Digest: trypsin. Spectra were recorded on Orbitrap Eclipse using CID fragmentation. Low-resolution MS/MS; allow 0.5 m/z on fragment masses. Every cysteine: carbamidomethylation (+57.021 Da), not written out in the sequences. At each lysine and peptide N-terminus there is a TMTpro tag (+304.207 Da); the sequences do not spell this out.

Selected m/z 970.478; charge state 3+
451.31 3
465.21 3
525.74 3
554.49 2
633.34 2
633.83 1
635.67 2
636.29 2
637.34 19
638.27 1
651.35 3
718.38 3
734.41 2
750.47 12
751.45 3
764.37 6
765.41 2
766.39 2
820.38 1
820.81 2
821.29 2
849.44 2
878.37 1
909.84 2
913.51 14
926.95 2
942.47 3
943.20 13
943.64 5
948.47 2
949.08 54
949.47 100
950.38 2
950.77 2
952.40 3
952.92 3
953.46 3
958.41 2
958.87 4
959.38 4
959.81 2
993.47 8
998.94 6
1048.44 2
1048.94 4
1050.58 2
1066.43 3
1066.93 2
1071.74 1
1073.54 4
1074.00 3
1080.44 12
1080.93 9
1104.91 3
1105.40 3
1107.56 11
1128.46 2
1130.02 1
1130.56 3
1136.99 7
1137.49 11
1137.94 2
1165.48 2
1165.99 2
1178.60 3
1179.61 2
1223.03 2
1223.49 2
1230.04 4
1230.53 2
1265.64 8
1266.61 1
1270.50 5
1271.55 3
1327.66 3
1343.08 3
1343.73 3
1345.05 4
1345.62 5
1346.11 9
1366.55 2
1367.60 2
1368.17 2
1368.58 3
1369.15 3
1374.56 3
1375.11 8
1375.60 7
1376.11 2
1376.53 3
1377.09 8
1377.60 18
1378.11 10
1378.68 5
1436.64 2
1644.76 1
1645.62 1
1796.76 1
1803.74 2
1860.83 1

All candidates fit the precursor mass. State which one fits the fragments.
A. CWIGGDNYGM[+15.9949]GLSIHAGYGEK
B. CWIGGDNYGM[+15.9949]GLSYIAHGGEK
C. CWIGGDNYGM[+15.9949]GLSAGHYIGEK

C, that is, CWIGGDNYGM[+15.9949]GLSAGHYIGEK.

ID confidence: very high
Labelled peaks: y3 (637.34); y5 (913.51); b17++ (1080.44); y4 (750.47); b18++ (1137.49); y7 (1107.56); b6 (993.47); y9 (1265.64); b3 (764.37); b16++ (998.94); b8 (1270.50); b20++ (1230.04); y18++ (1073.54); y15++ (958.87); b2 (651.35); y4 isotope (751.45); y11++ (718.38); b9 (1327.66); y8 (1178.60); b1 (465.21); y1 (451.31); b8 isotope (1271.55); y6++ (525.74); b19++ (1165.48); y20++ (1223.03); b3 isotope (765.41); y6 (1050.58); y8 isotope (1179.61); b12 (1644.76); y9 isotope (1266.61); y3 isotope (638.27); b12 isotope (1645.62); b5 (878.37)